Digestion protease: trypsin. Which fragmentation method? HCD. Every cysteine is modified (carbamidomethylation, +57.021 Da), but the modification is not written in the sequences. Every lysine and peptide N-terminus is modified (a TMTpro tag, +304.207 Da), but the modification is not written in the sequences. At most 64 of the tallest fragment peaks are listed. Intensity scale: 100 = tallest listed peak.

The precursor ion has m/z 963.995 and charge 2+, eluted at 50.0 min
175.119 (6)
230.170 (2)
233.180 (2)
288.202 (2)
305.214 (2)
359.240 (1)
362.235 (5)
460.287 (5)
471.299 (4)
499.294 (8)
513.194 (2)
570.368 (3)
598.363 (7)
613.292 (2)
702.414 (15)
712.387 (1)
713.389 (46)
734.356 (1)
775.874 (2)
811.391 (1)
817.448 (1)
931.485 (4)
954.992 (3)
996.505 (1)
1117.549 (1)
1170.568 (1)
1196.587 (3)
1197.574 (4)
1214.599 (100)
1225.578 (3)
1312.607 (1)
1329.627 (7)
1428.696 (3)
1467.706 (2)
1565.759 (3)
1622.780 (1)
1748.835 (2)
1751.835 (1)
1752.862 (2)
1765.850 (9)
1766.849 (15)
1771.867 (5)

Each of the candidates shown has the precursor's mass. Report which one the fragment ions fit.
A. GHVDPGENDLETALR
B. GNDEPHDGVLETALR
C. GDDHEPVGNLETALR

GHVDPGENDLETALR, labeled A.

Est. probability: 99%
Fragment matches:
175.119 → y1
288.202 → y2
305.214 → whole tag
359.240 → y3
362.235 → b1
460.287 → y4
471.299 → a2
499.294 → b2
513.194 → int PGEND
570.368 → a3
598.363 → b3
613.292 → b9^2
702.414 → y6
713.389 → b4
734.356 → b11^2
775.874 → b12-H2O^2
811.391 → b13-H2O^2
817.448 → y7
931.485 → y8
954.992 → p-H2O^2
996.505 → b7
1117.549 → y10
1196.587 → y11-H2O
1197.574 → y11-NH3
1214.599 → y11
1225.578 → b9
1312.607 → y12-NH3
1329.627 → y12
1428.696 → y13
1467.706 → b11
1565.759 → y14
1752.862 → b14